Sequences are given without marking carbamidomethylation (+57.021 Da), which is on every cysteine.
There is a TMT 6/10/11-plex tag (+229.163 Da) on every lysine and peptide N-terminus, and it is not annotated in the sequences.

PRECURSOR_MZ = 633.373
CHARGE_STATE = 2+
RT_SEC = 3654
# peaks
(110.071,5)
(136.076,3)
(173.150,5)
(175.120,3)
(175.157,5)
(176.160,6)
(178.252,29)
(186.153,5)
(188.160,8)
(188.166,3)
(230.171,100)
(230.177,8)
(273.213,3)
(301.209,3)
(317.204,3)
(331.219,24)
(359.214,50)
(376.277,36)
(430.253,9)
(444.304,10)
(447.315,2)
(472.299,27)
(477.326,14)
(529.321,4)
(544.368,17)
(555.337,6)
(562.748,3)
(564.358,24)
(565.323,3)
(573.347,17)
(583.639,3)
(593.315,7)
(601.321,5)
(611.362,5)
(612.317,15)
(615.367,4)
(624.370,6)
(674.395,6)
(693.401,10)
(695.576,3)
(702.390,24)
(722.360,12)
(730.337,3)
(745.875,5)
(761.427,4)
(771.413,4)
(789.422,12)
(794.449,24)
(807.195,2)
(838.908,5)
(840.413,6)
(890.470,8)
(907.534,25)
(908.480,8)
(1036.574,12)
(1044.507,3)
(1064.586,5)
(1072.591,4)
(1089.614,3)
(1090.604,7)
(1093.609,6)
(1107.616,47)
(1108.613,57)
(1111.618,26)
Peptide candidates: {"ELTESTK": "almost certain, 99%"}
Theoretical neutral mass: 1264.7280 Da
Cleavages seen: 6 of 6
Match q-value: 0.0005
Observed mass: 1264.731 Da
Residues the ladder does not order: none
Ions assigned: 230.171 (tag ion) | 359.214 (b1+) | 376.277 (y1+) | 472.299 (b2+) | 907.534 (y6+) | 331.219 (a1+) | 702.390 (b4+) | 794.449 (y5+) | 564.358 (y3+) | 573.347 (b3+) | 477.326 (y2+) | 789.422 (b5+) | 693.401 (y4+) | 444.304 (a2+) | 890.470 (b6+) | 674.395 (a4+) | 624.370 (precursor-H2O++) | 555.337 (b3-H2O+) | 761.427 (a5+) | 771.413 (b5-H2O+)

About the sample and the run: The sample comes from Desulfitobacterium hafniense DCB-2. The sample: strain: DCB-2; material: cells; extract: OFF-Gel peptide fraction; fraction: 02. Proteins were digested with trypsin. Instrument: Orbitrap Fusion Lumos (fragmentation by HCD).